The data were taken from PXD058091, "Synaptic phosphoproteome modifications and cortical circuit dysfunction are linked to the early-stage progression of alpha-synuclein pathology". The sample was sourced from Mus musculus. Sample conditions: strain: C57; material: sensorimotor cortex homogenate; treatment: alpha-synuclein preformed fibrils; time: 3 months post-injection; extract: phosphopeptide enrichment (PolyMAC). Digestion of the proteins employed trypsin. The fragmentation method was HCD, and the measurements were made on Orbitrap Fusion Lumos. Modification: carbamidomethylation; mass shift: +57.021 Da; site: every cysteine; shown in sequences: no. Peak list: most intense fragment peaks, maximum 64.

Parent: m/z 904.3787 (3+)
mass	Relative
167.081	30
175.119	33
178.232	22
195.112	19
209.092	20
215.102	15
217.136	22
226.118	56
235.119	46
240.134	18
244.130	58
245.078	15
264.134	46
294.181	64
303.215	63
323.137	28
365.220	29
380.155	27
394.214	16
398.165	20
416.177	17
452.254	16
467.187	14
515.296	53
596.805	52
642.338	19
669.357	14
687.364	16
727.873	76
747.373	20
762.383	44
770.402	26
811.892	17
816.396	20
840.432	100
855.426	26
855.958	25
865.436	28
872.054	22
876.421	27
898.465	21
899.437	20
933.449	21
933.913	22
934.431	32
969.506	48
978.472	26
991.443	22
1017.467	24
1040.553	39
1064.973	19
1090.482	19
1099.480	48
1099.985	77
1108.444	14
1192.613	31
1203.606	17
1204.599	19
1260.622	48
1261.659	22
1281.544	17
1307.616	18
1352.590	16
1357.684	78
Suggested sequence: GDDKS(ph)FDDEESVDGNRPSSAASAFK
Reliability: 0.99
Alternative assignments: none in contention
Mods: phosphorylation on S5
Precursor error: +4.1 ppm
Matched intensity: 26%
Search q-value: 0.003
Source protein: Isoform 3 of CLIP-associating protein 2 (Clasp2, Q8BRT1-6)
Organism: Mus musculus
Peptide ends: one end was not made by the enzyme
Fragment ions: 294.181 y(2); 365.220 y(3); 398.165 b(4)-H2O; 416.177 b(4); 452.254 y(4); 596.805 y(12) 2+; 747.373 y(15) 2+; 811.892 y(16) 2+; 865.436 y(9); 876.421 y(17) 2+; 933.913 y(18) 2+; 991.443 y(19) 2+; 1064.973 y(20) 2+; 1099.480 y(21)-H3PO4 2+; 1099.985 y(21)-H3PO4 2+ 13C; 1192.613 y(12); 1307.616 y(13)